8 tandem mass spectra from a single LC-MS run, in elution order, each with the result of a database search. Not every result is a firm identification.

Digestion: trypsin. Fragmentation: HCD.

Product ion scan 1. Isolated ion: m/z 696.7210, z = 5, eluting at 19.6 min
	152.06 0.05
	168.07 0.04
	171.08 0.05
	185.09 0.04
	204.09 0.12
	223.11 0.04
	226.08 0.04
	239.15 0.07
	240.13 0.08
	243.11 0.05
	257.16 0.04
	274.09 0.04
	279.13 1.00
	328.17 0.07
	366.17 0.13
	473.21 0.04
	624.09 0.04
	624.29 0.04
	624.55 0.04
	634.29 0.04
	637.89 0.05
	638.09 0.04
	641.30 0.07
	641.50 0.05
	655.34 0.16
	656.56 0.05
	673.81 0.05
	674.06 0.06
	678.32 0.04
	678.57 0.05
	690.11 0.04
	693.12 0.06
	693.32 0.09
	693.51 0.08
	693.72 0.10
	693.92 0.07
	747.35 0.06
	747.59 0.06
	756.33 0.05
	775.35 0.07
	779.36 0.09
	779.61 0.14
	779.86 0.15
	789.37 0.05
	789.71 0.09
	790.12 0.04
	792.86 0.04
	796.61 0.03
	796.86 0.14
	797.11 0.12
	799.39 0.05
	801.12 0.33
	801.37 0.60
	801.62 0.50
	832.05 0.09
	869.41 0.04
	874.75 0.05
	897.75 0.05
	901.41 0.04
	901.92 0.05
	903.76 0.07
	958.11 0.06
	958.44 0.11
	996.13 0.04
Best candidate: KQPHGGQQKPSYGSGYQSHQGQQQSYNQSPY
Certainty: probable
PTMs: none; Intensity explained: 37%; Observed mass: 3478.569 Da; Specificity: one end was not made by the enzyme
Peak identities: 239.15 b2-H2O, 240.13 b2-NH3, 243.11 internal-GGQ, 257.16 b2, 279.13 y2, 366.17 y3, 693.12 prec-H2O 5+, 693.32 prec-NH3 5+, 693.51 prec-NH3 5+ 13C, 693.72 prec-NH3 5+ 13C2, 693.92 prec-NH3 5+ 13C3, 789.37 b22 3+, 789.71 b22 3+ 13C, 832.05 b23 3+, 874.75 b24 3+, 903.76 b25 3+, 958.11 b26 3+, 958.44 b26 3+ 13C, 996.13 b27 3+

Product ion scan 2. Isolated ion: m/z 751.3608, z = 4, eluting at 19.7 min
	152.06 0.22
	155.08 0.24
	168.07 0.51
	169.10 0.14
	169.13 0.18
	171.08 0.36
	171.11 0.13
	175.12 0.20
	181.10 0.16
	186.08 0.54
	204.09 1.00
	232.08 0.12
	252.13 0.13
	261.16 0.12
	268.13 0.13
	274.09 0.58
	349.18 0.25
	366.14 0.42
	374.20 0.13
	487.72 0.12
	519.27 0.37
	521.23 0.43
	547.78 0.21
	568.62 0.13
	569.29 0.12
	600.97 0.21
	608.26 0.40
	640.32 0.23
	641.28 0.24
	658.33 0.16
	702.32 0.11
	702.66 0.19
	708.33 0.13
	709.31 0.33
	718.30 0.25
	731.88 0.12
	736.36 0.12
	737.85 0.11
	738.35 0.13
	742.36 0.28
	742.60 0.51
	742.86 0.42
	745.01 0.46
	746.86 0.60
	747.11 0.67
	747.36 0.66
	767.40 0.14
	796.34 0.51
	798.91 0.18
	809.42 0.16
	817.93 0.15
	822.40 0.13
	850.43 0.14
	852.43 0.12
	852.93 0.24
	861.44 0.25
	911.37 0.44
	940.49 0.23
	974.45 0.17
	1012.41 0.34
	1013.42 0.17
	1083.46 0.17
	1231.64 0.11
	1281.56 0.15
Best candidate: QEKPAEK(cam)PAETPVATSPTATDSTSGDSSR
Certainty: unlikely
Could also be: QEK(cam)PAEKPAETPVATSPTATDSTSGDSSR, unlikely
Observed mass: 3001.414 Da
Peak identities (best match): 175.12 y1, 349.18 y3, 521.23 y5, 608.26 y6, 641.28 y13 2+, 709.31 y7, 731.88 b13 2+, 736.36 b21 3+, 746.86 prec-H2O 4+, 747.11 prec-NH3 4+, 747.36 prec-NH3 4+ 13C, 767.40 b14 2+, 796.34 y8, 809.42 b15-NH3 2+, 817.93 b15 2+, 850.43 b7-H2O, 852.43 b16-H2O 2+, 852.93 b16-NH3 2+, 861.44 b16 2+, 911.37 y9, 1012.41 y10, 1083.46 y11, 1281.56 y13

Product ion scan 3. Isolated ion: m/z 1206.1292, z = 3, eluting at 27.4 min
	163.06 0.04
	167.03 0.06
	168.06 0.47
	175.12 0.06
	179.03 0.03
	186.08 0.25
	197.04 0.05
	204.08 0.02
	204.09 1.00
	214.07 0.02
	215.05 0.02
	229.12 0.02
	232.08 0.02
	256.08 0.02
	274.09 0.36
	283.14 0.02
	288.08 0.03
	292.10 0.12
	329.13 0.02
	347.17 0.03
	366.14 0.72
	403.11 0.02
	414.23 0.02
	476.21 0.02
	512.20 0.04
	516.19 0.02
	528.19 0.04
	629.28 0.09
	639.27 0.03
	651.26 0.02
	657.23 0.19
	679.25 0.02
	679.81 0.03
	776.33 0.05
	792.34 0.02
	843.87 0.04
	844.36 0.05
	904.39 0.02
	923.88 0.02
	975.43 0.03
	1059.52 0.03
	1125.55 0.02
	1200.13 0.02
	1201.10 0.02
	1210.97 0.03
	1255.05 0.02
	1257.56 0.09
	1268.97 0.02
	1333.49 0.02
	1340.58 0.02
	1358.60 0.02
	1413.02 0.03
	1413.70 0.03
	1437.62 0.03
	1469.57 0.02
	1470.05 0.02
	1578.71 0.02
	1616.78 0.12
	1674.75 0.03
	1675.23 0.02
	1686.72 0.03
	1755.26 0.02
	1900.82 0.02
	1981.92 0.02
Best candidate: LDDGDYLC(cam)EDGC(cam)QNN(deam)C(cam)PAC(cam)TPGQAQHYEGDR
Certainty: possible
Could also be: LDDGDYLC(cam)EDGC(cam)QN(deam)NC(cam)PAC(cam)TPGQAQHYEGDR, possible
Observed mass: 3615.366 Da
Peak identities (best match): 175.12 y1, 229.12 b2, 347.17 y3, 476.21 y4, 516.19 b5, 629.28 y11 2+, 639.27 y5, 651.26 a6, 679.25 b6, 679.81 y12 2+, 776.33 y6, 792.34 b7, 843.87 y15 2+, 844.36 y15 2+ 13C, 904.39 y7, 923.88 y16 2+, 975.43 y8, 1200.13 prec-H2O 3+, 1210.97 y21 2+, 1257.56 y11, 1358.60 y12, 1413.02 y24 2+, 1469.57 y25 2+, 1686.72 y15

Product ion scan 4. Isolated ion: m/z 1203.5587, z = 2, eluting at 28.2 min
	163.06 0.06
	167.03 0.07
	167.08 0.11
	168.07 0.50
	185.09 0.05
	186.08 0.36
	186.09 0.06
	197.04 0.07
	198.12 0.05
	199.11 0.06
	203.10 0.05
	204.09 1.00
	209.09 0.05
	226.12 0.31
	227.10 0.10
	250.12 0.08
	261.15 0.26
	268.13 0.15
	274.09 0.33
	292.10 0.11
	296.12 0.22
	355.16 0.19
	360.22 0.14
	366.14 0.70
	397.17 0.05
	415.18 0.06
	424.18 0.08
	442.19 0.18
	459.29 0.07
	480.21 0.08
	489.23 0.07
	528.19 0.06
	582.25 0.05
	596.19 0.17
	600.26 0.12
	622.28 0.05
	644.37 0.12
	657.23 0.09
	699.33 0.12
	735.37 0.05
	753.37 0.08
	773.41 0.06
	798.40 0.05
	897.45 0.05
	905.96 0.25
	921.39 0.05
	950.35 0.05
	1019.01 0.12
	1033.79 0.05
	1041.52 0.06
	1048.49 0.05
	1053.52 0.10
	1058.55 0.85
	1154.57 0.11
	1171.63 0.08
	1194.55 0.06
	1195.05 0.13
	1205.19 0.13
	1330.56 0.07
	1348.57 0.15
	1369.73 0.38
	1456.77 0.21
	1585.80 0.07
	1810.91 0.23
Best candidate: TTS(ph)PEPQESPTLPSTEGQVVNK
Certainty: probable
PTMs: phosphorylation on S3; Intensity explained: 45%; Observed mass: 2405.103 Da
Peak identities: 185.09 b2-H2O, 203.10 b2, 261.15 y2, 355.16 internal-EPQ, 360.22 y3, 415.18 internal-ESPT, 442.19 internal-PQES, 459.29 y4, 596.19 b5, 600.26 internal-PSTEGQ, 644.37 y6, 773.41 y7, 897.45 y17-NH3 2+, 905.96 y17 2+, 950.35 b8, 1019.01 y19 2+, 1041.52 y10-NH3, 1053.52 y20-H3PO4 2+, 1058.55 y10, 1154.57 prec-H3PO4 2+, 1171.63 y11, 1194.55 prec-H2O 2+, 1195.05 prec-NH3 2+, 1330.56 b12-H2O, 1348.57 b12, 1369.73 y13, 1456.77 y14, 1585.80 y15, 1810.91 y17

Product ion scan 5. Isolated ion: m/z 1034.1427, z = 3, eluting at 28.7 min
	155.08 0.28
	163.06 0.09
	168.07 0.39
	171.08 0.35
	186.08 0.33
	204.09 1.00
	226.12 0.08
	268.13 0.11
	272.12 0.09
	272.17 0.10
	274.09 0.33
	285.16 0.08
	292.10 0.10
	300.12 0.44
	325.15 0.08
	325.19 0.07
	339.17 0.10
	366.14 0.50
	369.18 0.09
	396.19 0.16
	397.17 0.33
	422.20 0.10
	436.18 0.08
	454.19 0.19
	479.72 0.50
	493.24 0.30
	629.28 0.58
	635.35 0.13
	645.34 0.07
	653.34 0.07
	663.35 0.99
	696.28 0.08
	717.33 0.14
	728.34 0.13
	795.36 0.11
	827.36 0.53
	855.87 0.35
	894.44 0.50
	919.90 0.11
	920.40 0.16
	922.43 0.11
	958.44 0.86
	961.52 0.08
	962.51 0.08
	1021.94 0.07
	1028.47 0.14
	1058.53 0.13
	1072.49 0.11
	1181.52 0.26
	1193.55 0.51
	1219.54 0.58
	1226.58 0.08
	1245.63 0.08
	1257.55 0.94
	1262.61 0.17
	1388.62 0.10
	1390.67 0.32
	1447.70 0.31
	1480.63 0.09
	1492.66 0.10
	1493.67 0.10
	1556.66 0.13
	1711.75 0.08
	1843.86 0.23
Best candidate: GLPGPP(ox)GAP(ox)GPQGFQGPP(ox)GEP(ox)GEP(ox)GASGPM(ox)GPR
Certainty: unlikely
Could also be: GLPGPP(ox)GAP(ox)GPQGFQGPP(ox)GEP(ox)GEP(ox)GASGP(ox)MGPR, unlikely
Observed mass: 3099.406 Da
Peak identities (best match): 155.08 internal-PG, 171.08 internal-P(ox)G, 226.12 internal-PQ, 268.13 internal-GPP(ox), 272.17 y2, 300.12 internal-P(ox)GE, 325.15 internal-GPP(ox)G, 325.19 b4, 339.17 internal-PP(ox)GA, 396.19 internal-P(ox)GPQ, 397.17 internal-PP(ox)GE, 422.20 internal-PGPP(ox)G, 479.72 y10 2+, 493.24 internal-PGPP(ox)GA, 629.28 y13 2+, 635.35 a8, 645.34 b8-H2O, 653.34 y7-CH4SO, 663.35 b8, 717.33 y7, 795.36 y17-CH4SO 2+, 827.36 y17 2+, 855.87 y18 2+, 894.44 y10-CH4SO, 919.90 y19 2+, 920.40 y19 2+ 13C, 958.44 y10, 1021.94 y21 2+, 1028.47 prec-NH3 3+, 1058.53 b12, 1193.55 y13-CH4SO, 1219.54 y25 2+, 1257.55 y13, 1262.61 b14, 1388.62 y29 2+, 1390.67 b15, 1447.70 b16, 1492.66 y16-CH4SO, 1493.67 y16-CH4SO 13C, 1556.66 y16, 1843.86 b20

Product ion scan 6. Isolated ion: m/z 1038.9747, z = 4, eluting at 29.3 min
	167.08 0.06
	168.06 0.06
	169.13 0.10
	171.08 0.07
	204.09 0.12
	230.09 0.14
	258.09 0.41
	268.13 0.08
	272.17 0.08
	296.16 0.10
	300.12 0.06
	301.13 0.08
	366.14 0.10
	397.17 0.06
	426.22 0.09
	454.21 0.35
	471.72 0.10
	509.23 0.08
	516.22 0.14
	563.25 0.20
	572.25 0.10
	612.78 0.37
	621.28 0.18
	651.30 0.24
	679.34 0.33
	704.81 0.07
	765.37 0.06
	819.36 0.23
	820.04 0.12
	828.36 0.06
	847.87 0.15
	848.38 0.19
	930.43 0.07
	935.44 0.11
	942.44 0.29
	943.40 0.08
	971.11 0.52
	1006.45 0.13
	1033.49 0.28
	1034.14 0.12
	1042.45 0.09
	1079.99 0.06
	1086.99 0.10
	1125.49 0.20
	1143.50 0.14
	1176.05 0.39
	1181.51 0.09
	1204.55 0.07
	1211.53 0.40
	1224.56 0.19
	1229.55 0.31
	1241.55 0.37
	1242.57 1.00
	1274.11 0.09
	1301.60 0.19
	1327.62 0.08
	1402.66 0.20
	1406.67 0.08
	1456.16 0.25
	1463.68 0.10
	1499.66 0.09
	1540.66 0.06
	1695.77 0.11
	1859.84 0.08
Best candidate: HYTNPSQDVTVPC(cam)PVPSTPPTPSPSTPPTPSP(ox)SC(cam)C(cam)HPR
Certainty: unlikely
Could also be: HYTNPSQDVTVPC(cam)PVPSTPPTPSPSTP(ox)PTPSPSC(cam)C(cam)HPR, unlikely; HYTNPSQDVTVPC(cam)PVPSTPPTPSPSTPP(ox)TPSPSC(cam)C(cam)HPR, unlikely; HYTNPSQDVTVPC(cam)PVPSTPPTPSPSTPPTP(ox)SPSC(cam)C(cam)HPR, unlikely
Observed mass: 4151.870 Da
Peak identities (best match): 230.09 internal-PC(cam)-CO, 258.09 internal-PC(cam), 272.17 y2, 296.16 internal-TPP, 301.13 b2, 454.21 internal-VPC(cam)P, 516.22 b4, 563.25 b10-H2O 2+, 572.25 b10 2+, 612.78 b11-H2O 2+, 704.81 y12 2+, 820.04 y23 3+, 828.36 b7, 848.38 b15 2+, 971.11 y27 3+, 1042.45 b9, 1086.99 y20 2+, 1125.49 b10-H2O, 1143.50 b10, 1224.56 b11-H2O, 1229.55 y23 2+, 1242.57 b11, 1327.62 y25 2+, 1456.16 y27 2+, 1499.66 b13, 1695.77 b15

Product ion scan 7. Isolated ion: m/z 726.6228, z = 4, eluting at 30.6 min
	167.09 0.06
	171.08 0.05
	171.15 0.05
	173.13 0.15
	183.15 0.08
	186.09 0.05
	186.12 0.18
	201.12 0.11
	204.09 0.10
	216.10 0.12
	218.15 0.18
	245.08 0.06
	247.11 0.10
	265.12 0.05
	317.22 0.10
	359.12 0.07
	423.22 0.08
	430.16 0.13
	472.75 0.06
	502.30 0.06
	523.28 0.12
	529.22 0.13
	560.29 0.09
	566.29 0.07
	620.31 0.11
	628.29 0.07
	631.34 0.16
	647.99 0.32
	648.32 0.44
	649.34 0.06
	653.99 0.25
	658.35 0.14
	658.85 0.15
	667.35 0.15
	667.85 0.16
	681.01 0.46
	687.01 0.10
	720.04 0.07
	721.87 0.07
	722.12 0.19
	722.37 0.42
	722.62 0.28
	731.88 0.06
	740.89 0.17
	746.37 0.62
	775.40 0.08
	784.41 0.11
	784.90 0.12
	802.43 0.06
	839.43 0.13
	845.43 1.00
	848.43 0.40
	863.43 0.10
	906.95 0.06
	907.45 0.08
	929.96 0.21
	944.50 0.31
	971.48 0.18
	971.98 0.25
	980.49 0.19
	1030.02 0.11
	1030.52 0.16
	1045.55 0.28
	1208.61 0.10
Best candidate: GKPIH(cam)HFLGTSTFSQYTVVDENAVAK
Certainty: unlikely
Could also be: GKPIHH(cam)FLGTSTFSQYTVVDENAVAK, unlikely
Observed mass: 2902.462 Da
Peak identities (best match): 186.09 internal-NA, 186.12 b2, 201.12 y2-NH3, 216.10 internal-SQ, 218.15 y2, 245.08 internal-DE, 247.11 internal-YT-H2O, 265.12 internal-YT, 317.22 y3, 359.12 internal-DEN, 423.22 y8 2+, 430.16 internal-DENA, 472.75 y9 2+, 502.30 y5, 523.28 y10 2+, 620.31 b16 3+, 631.34 y6, 653.99 b17 3+, 658.35 b12-H2O 2+, 658.85 b12-H2O 2+ 13C, 667.35 b12 2+, 667.85 b12 2+ 13C, 687.01 b18 3+, 720.04 b19 3+, 722.12 prec-H2O 4+, 722.37 prec-NH3 4+, 722.62 prec-NH3 4+ 13C, 731.88 b13-H2O 2+, 740.89 b13 2+, 746.37 y7, 775.40 b14-H2O 2+, 784.41 b14 2+, 784.90 b14 2+ 13C, 802.43 internal-PIH(cam)HFL, 845.43 y8, 848.43 b15 2+, 929.96 b16 2+, 944.50 y9, 971.48 b17-H2O 2+, 971.98 b17-NH3 2+, 980.49 b17 2+, 1030.02 b18 2+, 1030.52 b18 2+ 13C, 1045.55 y10, 1208.61 y11

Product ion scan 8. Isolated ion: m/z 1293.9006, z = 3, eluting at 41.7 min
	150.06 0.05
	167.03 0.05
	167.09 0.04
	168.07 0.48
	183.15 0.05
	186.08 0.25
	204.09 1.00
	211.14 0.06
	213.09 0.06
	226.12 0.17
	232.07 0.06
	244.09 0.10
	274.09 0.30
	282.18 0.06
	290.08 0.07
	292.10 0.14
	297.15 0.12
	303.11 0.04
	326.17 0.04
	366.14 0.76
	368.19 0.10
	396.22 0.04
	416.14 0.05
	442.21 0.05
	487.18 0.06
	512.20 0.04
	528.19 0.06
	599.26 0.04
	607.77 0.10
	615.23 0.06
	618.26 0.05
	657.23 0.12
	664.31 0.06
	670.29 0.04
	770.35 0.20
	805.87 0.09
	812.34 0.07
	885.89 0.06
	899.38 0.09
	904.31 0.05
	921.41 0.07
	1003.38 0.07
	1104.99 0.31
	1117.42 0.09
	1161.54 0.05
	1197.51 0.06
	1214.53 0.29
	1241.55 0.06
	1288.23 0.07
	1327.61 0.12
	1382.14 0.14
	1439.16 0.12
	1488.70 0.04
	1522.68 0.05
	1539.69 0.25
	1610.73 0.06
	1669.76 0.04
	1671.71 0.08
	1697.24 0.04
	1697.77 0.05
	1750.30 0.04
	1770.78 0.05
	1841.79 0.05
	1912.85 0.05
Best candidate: GDQDAGAC(cam)EVNPLAC(cam)LPQAAAC(cam)APDLPAFSH(cam)GGFSHN
Certainty: possible
Could also be: GDQDAGAC(cam)EVNPLAC(cam)LPQAAAC(cam)APDLPAFSHGGFSH(cam)N, unlikely
Observed mass: 3878.680 Da
Peak identities (best match): 183.15 internal-PL-CO, 211.14 internal-PL, 213.09 internal-PD, 226.12 internal-PQ, 232.07 internal-AC(cam), 244.09 internal-DQ, 282.18 internal-PLA, 290.08 internal-C(cam)E, 297.15 internal-PQA, 303.11 internal-AAC(cam), 326.17 internal-PDL, 368.19 internal-PQAA, 396.22 internal-NPLA, 416.14 b4, 442.21 internal-PLAC(cam), 487.18 b5, 599.26 y11-NH3 2+, 607.77 y11 2+, 615.23 b7, 618.26 y6, 664.31 y12 2+, 770.35 y14 2+, 805.87 y15 2+, 812.34 y7, 885.89 y16 2+, 899.38 y8, 904.31 b9, 921.41 y17 2+, 1003.38 b10, 1104.99 y21 2+, 1117.42 b11, 1161.54 y22 2+, 1197.51 y11-NH3, 1214.53 y11, 1241.55 y23 2+, 1288.23 prec-NH3 3+, 1327.61 y12, 1382.14 y26 2+, 1439.16 y27 2+, 1488.70 y28 2+, 1522.68 y14-NH3, 1539.69 y14, 1610.73 y15, 1671.71 b16, 1697.24 y32 2+, 1770.78 y16, 1841.79 y17, 1912.85 y18